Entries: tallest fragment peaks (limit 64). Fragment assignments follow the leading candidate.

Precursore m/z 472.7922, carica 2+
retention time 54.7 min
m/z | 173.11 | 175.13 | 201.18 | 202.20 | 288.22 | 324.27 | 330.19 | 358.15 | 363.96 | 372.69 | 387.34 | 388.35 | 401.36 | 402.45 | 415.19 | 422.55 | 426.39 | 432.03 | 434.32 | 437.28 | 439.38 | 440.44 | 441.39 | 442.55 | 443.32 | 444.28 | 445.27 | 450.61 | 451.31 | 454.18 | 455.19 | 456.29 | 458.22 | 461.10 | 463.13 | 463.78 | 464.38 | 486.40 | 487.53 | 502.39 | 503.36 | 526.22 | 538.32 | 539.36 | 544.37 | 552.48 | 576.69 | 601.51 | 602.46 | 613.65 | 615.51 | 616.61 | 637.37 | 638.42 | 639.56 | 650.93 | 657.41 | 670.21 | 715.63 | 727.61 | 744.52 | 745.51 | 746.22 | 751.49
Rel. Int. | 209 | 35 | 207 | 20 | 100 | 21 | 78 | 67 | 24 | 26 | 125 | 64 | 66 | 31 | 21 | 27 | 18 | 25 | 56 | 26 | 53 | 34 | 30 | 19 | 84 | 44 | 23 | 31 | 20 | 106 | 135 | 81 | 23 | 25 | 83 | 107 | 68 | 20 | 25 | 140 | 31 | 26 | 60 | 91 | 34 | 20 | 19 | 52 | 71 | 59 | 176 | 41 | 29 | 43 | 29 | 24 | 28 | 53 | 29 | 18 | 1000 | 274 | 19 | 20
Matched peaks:
ion	m/z
y1 +R	175.13
y2 +L	288.22
y3 +I	401.36
y4 +T	502.39
y5 +L	615.51
y6 +E	744.52
b2 +TV	201.18
b3 +E	330.19
b4 +L	443.32
b5 +T	544.37
b6 +I	657.41
a2	173.11
prec-H2O^2+	463.78
y4 M+1	503.36
y5 M+1	616.61
y6 M+1	745.51
Peptide candidates:
* TVELTILR | confident, 99%
Modified residues: none; Error: -0.4 ppm; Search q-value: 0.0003; Measured neutral mass: 943.570 Da; Order not shown by the fragments: T1-V2

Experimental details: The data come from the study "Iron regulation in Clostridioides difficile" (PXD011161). The material is from Clostridioides difficile 050-P50-2011. Recorded for this sample: material: cells (cytoplasmic proteome); genotype: wild type; treatment: high iron; dose: 15 µM iron; time: exponential growth phase; medium: Clostridium difficile minimal medium (CDMM). Digestion: trypsin. Fragmentation by CID; spectra measured on LTQ Orbitrap Elite. MS2 resolution: low (0.5 m/z tolerance).